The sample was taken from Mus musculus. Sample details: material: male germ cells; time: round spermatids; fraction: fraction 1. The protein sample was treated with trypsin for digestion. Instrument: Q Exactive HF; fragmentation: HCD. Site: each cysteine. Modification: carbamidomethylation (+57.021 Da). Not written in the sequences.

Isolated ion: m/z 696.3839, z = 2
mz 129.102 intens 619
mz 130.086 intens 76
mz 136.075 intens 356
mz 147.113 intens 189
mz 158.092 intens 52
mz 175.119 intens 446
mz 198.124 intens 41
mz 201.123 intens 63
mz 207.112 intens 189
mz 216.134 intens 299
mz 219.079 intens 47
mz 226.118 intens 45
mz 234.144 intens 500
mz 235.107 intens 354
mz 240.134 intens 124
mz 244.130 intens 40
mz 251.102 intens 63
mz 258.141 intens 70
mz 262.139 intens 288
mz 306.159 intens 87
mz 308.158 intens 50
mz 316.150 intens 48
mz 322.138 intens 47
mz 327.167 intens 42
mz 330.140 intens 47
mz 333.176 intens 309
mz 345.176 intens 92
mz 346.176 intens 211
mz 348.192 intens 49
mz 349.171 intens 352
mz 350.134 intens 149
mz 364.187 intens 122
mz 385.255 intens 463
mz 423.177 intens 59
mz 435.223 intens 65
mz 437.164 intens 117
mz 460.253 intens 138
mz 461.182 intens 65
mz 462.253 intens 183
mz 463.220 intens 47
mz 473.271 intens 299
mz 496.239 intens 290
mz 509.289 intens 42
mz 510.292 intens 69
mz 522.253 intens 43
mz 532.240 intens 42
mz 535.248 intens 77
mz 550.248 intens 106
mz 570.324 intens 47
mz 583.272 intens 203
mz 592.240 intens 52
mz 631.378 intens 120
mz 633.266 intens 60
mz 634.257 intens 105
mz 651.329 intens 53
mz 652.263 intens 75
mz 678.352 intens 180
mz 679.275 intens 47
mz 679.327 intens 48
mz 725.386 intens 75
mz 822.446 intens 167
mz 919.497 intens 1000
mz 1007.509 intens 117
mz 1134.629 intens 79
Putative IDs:
* KESKPPPQDPLR (0.99)
Precursor error: -2.6 ppm | Backbone bonds with an ion: 7 of 11 | Organism: Mus musculus
Peaks accounted for: 175.12 y1+ +R | 385.26 y3+ +PL | 725.39 y6+ +PQD | 822.45 y7+ +P | 919.50 y8+ +P | 460.25 y8++ | 1134.63 y10+ +SK | 258.14 b2+ +KE | 345.18 b3+ +S | 473.27 b4+ +K | 570.32 b5+ +P | 1007.51 b9+ | 158.09 y1-NH3+ | 240.13 b2-H2O+ | 327.17 b3-H2O+ | 535.25 int(PPPQD)